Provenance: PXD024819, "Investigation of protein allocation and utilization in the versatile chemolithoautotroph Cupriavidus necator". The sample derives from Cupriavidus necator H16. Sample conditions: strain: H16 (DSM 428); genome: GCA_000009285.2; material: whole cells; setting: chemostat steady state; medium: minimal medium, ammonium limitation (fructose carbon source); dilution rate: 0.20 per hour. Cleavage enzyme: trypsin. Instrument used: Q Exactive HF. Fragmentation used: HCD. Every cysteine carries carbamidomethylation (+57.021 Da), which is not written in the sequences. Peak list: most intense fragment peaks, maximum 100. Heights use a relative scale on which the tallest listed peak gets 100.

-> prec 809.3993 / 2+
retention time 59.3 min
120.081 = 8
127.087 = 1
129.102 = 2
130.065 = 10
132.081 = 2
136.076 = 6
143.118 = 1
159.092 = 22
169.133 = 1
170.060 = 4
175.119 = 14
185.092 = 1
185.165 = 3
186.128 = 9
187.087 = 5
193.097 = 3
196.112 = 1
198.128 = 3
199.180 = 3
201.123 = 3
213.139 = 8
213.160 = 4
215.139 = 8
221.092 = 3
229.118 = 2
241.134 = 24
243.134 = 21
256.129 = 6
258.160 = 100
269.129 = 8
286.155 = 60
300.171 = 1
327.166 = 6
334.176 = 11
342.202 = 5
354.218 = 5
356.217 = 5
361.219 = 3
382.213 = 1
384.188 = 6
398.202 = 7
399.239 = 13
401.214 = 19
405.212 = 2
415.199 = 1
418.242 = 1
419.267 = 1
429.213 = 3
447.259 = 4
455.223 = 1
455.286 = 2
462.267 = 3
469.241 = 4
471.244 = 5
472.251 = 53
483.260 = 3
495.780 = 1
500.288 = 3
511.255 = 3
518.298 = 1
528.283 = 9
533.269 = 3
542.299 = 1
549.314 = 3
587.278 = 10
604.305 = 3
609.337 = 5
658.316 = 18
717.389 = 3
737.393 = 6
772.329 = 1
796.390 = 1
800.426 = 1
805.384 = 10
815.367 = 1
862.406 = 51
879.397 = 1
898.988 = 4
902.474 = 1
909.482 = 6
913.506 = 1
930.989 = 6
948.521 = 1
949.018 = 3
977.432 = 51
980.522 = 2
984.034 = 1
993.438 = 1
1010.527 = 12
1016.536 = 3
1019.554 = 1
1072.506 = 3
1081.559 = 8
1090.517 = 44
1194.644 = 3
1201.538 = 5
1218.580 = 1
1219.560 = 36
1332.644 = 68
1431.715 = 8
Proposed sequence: WVLELDGFADAPER
Conf.: very strong, 99%
Monoisotopic mass: 1616.7835 Da | Error: +0.4 ppm | Share of listed intensity explained: 73% | Cleavages seen: 12 of 13 | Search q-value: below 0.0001 | Source protein: Fe-S assembly protein IscX (H16_A1165, Q0KCG5)
What each peak is:
y1 175.119
y3 401.214
y4 472.251
y5 587.278
y6 658.316
y7 805.384
y8 862.406
y9 977.432
y10 1090.517
y11 1219.560
y12 1332.644
y13 1431.715
b2 286.155
b3 399.239
b4 528.283
y3-NH3 384.188
y4-NH3 455.223
y10-H2O 1072.506
y11-H2O 1201.538
a2 258.160
a4 500.288
int. VL-CO 185.165
int. LD-CO 201.123
int. VL 213.160
int. LE-CO 215.139
int. LD 229.118
int. LE 243.134
int. VLE 342.202
int. LEL 356.217
int. VLEL 455.286
int. LELD 471.244
immonium F 120.081
immonium W 159.092